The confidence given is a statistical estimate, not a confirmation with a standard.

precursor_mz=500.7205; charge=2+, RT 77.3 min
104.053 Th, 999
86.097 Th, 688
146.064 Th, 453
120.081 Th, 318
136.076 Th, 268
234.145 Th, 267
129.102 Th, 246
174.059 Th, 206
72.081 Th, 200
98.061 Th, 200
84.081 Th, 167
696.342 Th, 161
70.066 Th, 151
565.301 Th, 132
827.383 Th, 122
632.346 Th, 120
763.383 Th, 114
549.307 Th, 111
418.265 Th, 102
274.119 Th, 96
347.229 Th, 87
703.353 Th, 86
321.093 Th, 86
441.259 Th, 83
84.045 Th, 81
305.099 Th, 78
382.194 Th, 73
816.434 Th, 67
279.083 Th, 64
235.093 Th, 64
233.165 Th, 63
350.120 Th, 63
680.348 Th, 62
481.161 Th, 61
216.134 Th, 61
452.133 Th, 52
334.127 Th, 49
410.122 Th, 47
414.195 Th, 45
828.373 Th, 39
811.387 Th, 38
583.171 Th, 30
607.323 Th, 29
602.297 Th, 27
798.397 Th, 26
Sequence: [+42.0106]-MMM[+15.9949]MALSK (confidence 65%); [+42.0106]-MM[+15.9949]MMALSK (confidence 25%); [+42.0106]-MMMM[+15.9949]ALSK (confidence 5%)
Source protein: SWI/SNF-related matrix-associated actin-dependent regulator of chromatin subfamily B member 1 (Smarcb1, Q9Z0H3)
Organism: Mus musculus
Observed mass: 999.426 Da
Matched peaks, taking the likeliest candidate: immonium K-NH3 (84.081), immonium L/I (86.097), immonium M (104.053), y1-H2O (129.102), a1 (146.064), b1 (174.059), y2-H2O (216.134), y2 (234.145), int MM[+15.9949] (279.083), b2 (305.099), y3 (347.229), int M[+15.9949]MA (350.120), y7-CH4SO^2 (382.194), int MM[+15.9949]M (410.122), y7^2 (414.195), y4 (418.265), b3 (452.133), int MM[+15.9949]MA (481.161), y5 (549.307), b4 (583.171), y6-CH4SO (632.346), y6 (696.342), y7-CH4SO (763.383), y7 (827.383)

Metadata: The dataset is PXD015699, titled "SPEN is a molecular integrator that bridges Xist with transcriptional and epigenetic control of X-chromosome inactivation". The biological material was derived from Mus musculus. Experimental condition: material: nuclear extract; extract: GFP-trap immunoprecipitate. Proteolysis was carried out with trypsin. The spectra come from Q Exactive HF-X, and fragmentation was by HCD.